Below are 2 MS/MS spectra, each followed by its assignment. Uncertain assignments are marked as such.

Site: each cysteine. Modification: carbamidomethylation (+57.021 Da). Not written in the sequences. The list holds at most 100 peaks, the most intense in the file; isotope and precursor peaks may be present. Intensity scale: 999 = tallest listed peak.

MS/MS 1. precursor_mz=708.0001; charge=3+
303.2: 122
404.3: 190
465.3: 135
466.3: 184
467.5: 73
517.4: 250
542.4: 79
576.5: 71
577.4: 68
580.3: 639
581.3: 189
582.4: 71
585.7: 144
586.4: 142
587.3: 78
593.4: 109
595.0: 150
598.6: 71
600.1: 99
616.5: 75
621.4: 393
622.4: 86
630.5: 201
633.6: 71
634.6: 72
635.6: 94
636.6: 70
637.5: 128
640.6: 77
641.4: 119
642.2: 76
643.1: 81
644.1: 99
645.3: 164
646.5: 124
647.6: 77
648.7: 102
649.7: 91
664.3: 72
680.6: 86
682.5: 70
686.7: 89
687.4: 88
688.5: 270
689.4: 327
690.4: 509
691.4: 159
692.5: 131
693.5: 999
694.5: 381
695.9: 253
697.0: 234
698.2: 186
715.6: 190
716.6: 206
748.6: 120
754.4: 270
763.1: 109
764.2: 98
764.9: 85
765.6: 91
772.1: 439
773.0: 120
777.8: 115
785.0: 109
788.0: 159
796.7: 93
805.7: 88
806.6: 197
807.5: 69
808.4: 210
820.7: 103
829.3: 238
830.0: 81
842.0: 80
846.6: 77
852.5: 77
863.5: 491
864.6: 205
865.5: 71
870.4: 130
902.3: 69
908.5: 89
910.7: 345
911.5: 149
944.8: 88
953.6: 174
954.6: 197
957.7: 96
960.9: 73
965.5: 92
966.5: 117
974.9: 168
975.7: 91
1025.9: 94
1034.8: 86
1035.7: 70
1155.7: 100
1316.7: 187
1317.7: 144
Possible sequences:
* EGDYIVSVNGQPCRWWR (confidence 60%)
Precursor neutral mass: 2120.978 Da
Fragment assignments: 465.3: b4, 621.4: b12-H2O++, 630.5: y9++ or b12++, 863.5: y5 or b8, 910.7: y14++

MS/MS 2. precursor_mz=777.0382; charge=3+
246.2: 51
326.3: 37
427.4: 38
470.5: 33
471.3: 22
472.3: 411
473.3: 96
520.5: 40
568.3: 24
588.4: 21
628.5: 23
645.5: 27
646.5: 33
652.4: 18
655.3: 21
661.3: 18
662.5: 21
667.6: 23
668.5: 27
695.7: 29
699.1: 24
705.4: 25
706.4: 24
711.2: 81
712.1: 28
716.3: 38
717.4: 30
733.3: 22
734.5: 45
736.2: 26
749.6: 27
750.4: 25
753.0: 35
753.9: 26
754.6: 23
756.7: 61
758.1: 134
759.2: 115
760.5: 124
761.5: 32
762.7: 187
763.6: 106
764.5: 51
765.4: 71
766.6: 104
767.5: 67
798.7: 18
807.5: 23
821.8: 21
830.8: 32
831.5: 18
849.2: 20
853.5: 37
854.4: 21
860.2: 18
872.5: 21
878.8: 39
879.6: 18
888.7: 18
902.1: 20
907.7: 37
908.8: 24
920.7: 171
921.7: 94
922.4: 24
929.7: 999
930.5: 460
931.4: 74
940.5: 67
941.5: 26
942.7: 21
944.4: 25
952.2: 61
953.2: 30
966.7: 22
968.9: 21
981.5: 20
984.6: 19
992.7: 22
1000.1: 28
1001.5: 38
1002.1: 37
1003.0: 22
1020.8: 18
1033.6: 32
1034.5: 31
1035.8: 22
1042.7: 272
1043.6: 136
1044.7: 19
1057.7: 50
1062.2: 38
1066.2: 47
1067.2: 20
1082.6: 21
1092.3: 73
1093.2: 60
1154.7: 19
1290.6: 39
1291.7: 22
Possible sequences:
* EPMDLKPEPHSQGVEGPPQEK (confidence 85%)
Share of listed intensity explained: 4%
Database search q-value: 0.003
Protein: E3 ubiquitin-protein ligase RNF25 (RNF25, Q96BH1)
Location: 381-401
Precursor neutral mass: 2328.093 Da
Fragment assignments: 568.3: b5-H2O, 655.3: y6, 766.6: y7-H2O, 767.5: y7-H2O M+1, 872.5: y16++

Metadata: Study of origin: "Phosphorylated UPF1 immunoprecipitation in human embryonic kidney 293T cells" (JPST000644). The sample was sourced from Homo sapiens. Okadaic acid (200 nM, 3 h) treated cells lysed; anti-p-UPF1 S1116 IP with RNase I; 12% SDS-PAGE, silver-stained bands excised, in-gel trypsin digestion; Dionex Ultimate 3000 nanoLC, Orbitrap Elite MS/MS, Scaffold. Digestion enzyme: trypsin. Instrument: LTQ Orbitrap Elite. The fragment scans are low resolution (about ±0.5 m/z).